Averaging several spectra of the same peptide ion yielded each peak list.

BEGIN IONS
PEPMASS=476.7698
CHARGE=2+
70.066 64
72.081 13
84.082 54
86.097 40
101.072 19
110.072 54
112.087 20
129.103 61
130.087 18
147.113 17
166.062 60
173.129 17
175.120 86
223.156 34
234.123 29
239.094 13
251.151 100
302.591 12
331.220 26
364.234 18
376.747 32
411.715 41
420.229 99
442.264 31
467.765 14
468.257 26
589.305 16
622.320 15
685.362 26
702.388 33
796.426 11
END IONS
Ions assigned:
  86.10 immonium L/I
  110.07 immonium H
  112.09 immonium R-NH3
  175.12 y(1)
  223.16 a(2)
  251.15 b(2)
  331.22 y(2)
  364.23 b(3)
  411.72 y(6)-NH3^2+
  420.23 y(6)^2+
  467.77 prec-H2O^2+
  468.26 prec-NH3^2+
  589.31 y(4)
  622.32 b(5)
  685.36 y(5)-NH3
  702.39 y(5)
Rank 1: IHIEERR
Confidence in the match: 0.99
PTMs: none; Share of listed intensity explained: 59%; Protein: Elongation factor P-like protein (yeiP, P0A6N8); Residues: 178-184

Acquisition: The origin of the sample is Escherichia coli. Fragmentation: HCD.